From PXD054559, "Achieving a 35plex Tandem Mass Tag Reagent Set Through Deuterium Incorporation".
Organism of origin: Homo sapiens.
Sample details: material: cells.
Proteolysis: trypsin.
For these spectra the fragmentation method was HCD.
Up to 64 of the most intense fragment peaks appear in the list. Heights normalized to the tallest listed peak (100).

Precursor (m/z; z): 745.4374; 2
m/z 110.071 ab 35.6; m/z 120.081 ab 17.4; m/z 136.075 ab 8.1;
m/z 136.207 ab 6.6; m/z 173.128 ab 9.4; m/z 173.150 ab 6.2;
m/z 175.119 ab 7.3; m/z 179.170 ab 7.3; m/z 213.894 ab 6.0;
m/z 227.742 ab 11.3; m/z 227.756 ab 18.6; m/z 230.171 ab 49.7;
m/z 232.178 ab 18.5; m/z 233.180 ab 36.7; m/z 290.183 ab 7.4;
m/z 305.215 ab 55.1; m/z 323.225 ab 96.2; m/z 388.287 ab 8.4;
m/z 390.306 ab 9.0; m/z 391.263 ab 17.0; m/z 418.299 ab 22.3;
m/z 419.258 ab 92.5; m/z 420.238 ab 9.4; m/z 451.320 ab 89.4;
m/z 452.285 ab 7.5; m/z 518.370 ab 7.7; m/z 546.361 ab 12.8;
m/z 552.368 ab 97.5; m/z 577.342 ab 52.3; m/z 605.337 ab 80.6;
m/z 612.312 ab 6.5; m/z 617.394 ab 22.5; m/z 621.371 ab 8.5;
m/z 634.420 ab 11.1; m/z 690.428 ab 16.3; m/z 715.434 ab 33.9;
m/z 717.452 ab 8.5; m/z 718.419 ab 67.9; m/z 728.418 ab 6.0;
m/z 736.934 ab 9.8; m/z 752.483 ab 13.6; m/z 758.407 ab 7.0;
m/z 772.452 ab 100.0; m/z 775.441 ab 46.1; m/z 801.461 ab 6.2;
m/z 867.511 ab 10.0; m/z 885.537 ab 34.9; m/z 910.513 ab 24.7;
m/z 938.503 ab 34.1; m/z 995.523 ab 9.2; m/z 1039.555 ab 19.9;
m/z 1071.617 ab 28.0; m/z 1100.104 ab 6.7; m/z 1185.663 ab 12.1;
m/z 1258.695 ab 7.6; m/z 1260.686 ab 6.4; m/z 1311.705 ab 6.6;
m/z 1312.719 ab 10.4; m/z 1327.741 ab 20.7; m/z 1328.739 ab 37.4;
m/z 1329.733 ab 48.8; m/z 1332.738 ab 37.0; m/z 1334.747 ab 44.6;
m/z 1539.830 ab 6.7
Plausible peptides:
#1 [TMTpro]-NWLGYTK[TMTpro] (confidence 99%)
Chemical formula: C58[13C]14H110N12[15N]4O17; Precursor error: +1.1 ppm; Explained intensity: 54%; Species: Homo sapiens
Fragment ions: imm Y at 136.075; cleaved tag at 305.215; a1 at 391.263; b1 at 419.258; y1 at 451.320; y2 at 552.368; a2 at 577.342; b2 at 605.337; a3 at 690.428; y3 at 715.434; b3 at 718.419; y4 at 772.452; b4 at 775.441; y5 at 885.537; a5 at 910.513; b5 at 938.503; b6 at 1039.555; y6 at 1071.617